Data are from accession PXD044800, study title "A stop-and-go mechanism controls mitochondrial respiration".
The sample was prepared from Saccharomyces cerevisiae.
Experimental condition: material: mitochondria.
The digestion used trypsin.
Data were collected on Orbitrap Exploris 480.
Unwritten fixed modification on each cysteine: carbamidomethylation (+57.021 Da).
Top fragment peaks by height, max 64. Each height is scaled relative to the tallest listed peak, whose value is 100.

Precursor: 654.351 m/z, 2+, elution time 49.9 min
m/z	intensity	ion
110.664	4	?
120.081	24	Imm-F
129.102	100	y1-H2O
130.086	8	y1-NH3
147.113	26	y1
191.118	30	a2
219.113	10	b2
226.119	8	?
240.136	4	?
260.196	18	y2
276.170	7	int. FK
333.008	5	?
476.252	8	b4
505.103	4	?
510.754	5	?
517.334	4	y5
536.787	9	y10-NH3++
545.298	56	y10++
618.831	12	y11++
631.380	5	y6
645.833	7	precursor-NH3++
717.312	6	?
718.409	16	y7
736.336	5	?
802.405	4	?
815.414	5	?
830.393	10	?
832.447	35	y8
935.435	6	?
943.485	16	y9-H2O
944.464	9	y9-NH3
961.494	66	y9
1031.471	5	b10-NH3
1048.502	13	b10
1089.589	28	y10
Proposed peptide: AFKENSNSGIIK, 99%
Chemical formula: C57H94N16O19; Calculated mass: 1306.6881 Da; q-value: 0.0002; Neutral mass: 1306.687 Da; Order not shown by the fragments: S8-I10